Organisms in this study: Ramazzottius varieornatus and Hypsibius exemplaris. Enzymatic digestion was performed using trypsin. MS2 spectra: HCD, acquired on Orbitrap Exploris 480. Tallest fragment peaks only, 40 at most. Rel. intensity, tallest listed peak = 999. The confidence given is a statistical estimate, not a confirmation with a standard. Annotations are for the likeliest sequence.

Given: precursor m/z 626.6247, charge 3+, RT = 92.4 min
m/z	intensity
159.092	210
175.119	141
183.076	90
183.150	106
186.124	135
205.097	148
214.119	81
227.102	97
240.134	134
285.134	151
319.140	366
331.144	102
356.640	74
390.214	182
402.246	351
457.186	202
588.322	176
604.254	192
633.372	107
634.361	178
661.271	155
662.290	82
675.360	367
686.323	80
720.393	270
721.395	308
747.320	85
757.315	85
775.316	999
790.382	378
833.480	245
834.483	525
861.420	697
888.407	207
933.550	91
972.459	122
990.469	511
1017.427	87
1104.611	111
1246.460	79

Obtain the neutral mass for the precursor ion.
Take the m/z, subtract 1.00728, multiply what remains by 3, and you get 1876.852 Da.

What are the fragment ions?
175.119 (y1 +R); 402.246 (y4 +GVA); 588.322 (y5 +W); 675.360 (y6 +S); 790.382 (y7 +D); 861.420 (y8 +A); 990.469 (y9 +E); 285.134 (b2 +HF); 457.186 (b4 +GD); 604.254 (b5 +F); 661.271 (b6 +G); 331.144 (b6(2+)); 775.316 (b7 +N); 888.407 (b8 +I); 1017.427 (b9 +E); 972.459 (y9-H2O); 757.315 (b7-H2O); 747.320 (a7); 205.097 (internal FG); 319.140 (internal FGN); 159.092 (Imm-W)

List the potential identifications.
HFGDFGNIEADSWGVAR
Match probability: 99%

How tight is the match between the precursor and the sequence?
Computed m/z 626.6237, giving +1.6 ppm error.

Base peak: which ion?
Assignment for m/z 775.316: b7, i.e. the first 7 residues (HFGDFGN), charge 1+.